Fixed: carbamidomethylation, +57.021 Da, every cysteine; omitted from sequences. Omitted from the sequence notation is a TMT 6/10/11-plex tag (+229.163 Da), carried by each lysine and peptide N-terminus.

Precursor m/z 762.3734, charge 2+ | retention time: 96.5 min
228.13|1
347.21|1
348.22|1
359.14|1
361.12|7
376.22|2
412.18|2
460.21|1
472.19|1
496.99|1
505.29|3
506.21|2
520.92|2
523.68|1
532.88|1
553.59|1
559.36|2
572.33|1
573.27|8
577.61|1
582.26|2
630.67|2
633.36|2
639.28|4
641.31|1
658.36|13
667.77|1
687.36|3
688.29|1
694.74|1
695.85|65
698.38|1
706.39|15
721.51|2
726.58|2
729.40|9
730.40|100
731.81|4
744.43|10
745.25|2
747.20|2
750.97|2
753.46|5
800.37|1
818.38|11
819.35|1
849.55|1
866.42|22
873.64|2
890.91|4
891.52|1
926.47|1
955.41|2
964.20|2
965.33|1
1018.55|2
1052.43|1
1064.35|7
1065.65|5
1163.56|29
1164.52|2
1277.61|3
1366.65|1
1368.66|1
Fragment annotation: b8 at 1163.56; b5 at 866.42; b4 at 706.39; y6 at 658.36; y7 at 818.38; y3 at 361.12; precursor-H2O^2 at 753.46; b9 at 1277.61; b8+i at 1164.52; y7+i at 819.35
Possible peptides:
1. NQSFCPTVNLD (99%)
Molecular formula: C62[13C]4H103N16[15N]O22S
Calculated mass: 1522.7289 Da
Intensity explained: 28%
Cleavages seen: 4 of 10
Source protein: Large ribosomal subunit protein uL15 (RPL27A, P46776)
Taxon: Homo sapiens
Measured neutral mass: 1522.732 Da

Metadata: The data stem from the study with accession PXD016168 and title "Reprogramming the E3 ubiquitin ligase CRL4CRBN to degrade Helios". Sample organism: Homo sapiens. Conditions of this sample: run type: fraction series; strain: Jurkat; material: cells; health: T-cell acute lymphoblastic leukemia cell line; time: 4 hours; tmt channels: vehicle (DMSO) x3, ALV1 1 µM, ALV2 1 µM; fraction: 3. Protease: trypsin. The spectra come from Orbitrap Fusion Lumos, and fragmentation was by CID. Fragment m/z values are accurate only to about 0.5.